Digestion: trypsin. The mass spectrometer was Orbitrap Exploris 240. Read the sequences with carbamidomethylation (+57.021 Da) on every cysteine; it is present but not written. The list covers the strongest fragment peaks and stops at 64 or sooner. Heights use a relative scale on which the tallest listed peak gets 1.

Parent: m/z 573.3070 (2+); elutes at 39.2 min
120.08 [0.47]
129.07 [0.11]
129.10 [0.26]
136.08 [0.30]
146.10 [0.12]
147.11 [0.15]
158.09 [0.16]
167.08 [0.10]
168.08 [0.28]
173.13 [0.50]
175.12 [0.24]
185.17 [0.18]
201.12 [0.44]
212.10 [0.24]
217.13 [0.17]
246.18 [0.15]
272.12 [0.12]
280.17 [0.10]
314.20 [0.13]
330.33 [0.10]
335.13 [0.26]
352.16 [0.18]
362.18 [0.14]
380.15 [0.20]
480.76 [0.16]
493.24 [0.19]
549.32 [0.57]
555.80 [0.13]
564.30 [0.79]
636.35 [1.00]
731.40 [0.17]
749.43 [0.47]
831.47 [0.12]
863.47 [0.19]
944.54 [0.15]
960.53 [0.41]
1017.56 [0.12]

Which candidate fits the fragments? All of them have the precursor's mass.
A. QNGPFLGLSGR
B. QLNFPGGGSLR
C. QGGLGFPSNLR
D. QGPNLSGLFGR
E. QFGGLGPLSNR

(D)

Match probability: 99%
Identified fragments:
imm. F: 120.08
a2: 158.09
b2-H2O: 168.08
internal LS-CO: 173.13
y1: 175.12
internal LS: 201.12
internal PN: 212.10
y3-NH3: 362.18
b4-NH3: 380.15
y9++: 480.76
b5-NH3: 493.24
y5: 549.32
parent-H2O++: 564.30
y6: 636.35
y7: 749.43
y8: 863.47
y9: 960.53